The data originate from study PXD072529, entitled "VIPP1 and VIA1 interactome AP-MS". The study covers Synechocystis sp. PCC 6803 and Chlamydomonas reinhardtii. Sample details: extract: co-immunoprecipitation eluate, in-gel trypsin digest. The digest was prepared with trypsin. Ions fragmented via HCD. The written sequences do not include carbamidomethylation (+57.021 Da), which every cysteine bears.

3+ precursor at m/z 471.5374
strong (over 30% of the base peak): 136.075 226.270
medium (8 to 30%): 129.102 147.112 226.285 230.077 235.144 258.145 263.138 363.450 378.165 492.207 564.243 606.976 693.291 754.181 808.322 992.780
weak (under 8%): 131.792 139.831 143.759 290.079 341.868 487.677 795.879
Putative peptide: VYDNLDECEQK
Reliability: 99%
PTMs: only the fixed ones; Formula: C58H89N15O24S; Calculated mass: 1411.5926 Da; Intensity explained: 40%; Backbone bonds with an ion: 6 of 10; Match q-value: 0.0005; From protein: Uncharacterized protein (CHLRE_01g004450v5, A0A2K3E4Y0); Position in protein: 148-158; Organism: Chlamydomonas reinhardtii
What each peak is:
- 147.112: y1
- 564.243: y4
- 693.291: y5
- 263.138: b2
- 378.165: b3
- 492.207: b4
- 129.102: y1-H2O
- 258.145: y2-NH3
- 235.144: a2
- 136.075: imm(Y)